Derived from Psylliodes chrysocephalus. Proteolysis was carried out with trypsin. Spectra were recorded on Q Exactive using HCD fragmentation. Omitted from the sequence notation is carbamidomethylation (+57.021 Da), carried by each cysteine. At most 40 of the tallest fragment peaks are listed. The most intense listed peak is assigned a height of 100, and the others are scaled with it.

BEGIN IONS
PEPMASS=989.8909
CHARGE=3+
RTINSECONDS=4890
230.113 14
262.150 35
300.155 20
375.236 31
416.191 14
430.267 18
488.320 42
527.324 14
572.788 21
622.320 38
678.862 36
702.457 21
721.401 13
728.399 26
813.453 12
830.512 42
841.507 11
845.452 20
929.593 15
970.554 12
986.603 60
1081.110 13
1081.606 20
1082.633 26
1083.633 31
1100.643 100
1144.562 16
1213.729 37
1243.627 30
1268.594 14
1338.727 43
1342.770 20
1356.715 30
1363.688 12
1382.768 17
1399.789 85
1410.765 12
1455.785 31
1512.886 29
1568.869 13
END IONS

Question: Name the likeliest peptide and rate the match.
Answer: KVTTPFGNPSDVLVLGEINGVQTILLSR, probability 0.99

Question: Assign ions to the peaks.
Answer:
230.113 → int. QT
262.150 → y2
300.155 → int. TTP
375.236 → y3
416.191 → int. PFGN
430.267 → b4
488.320 → y4
527.324 → b5
572.788 → b11++
622.320 → b12++
678.862 → b13++
702.457 → y6
728.399 → b14++
813.453 → b16++
830.512 → y7
845.452 → b8
986.603 → y9
1082.633 → y10-H2O
1083.633 → y10-H2O isotope
1100.643 → y10
1144.562 → b11
1213.729 → y11
1243.627 → b12
1342.770 → y12
1356.715 → b13
1382.768 → y13-NH3
1399.789 → y13
1455.785 → b14
1512.886 → y14
1568.869 → b15

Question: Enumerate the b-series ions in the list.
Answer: b4, b5, b8, b11, b12, b13, b14, b15 and b16.

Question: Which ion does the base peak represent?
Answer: Peak m/z 1100.643 -> y10: the last 10 residues (NGVQTILLSR), charge 1+.